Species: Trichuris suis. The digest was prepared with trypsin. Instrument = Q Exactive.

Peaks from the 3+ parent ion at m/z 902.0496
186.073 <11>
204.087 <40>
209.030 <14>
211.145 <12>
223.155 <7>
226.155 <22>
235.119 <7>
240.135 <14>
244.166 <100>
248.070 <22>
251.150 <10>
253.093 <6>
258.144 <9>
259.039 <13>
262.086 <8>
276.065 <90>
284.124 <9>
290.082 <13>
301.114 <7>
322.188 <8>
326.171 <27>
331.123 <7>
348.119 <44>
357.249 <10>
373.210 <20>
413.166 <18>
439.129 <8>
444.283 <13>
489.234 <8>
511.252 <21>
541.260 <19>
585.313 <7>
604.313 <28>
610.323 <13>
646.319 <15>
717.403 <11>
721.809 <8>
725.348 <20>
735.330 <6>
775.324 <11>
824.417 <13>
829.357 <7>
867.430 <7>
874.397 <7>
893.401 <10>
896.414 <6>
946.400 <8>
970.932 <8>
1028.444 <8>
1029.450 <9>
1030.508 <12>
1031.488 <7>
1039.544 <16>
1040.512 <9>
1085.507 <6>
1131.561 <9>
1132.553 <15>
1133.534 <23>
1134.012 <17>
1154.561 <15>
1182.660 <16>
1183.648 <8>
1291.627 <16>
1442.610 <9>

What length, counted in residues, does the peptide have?
It has 23 residues.

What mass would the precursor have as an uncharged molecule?
The neutral mass is 2703.127 Da, from (m/z − 1.00728) × 3.

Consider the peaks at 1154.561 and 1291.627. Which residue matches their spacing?
gap=137.066; residue=histidine (H); residue mass=137.059

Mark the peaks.
y2 at 244.166, y3 at 357.249, y4 at 444.283, y5 at 604.313, y6 at 717.403, y9 at 1039.544, y10 at 1154.561, y11 at 1291.627, y11²⁺ at 646.319, y12 at 1442.610, y12²⁺ at 721.809, y17²⁺ at 970.932, y18²⁺ at 1028.444, y20²⁺ at 1133.534, b2 at 276.065, b3 at 439.129, y2-H2O at 226.155, a2 at 248.070, int(DGQ) at 301.114, int(PLD) at 326.171, int(YPLD) at 489.234, int(PLDGQ) at 511.252, int(PLDGQV) at 610.323

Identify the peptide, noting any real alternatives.
DC[Carbamidomethyl]YPLDGQVDVC[Trioxidation]HDHGQIC[Carbamidomethyl]SLPK (confidence 90%)

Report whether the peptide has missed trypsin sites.
The peptide contains none.

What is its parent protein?
Uncharacterized protein (M513_10152, A0A085LVK4), residues 96 to 118; number of other genes with the same peptide: 1.

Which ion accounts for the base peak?
m/z: 244.166 | Ion: y2 | Description: the last 2 residues (PK), charge 1+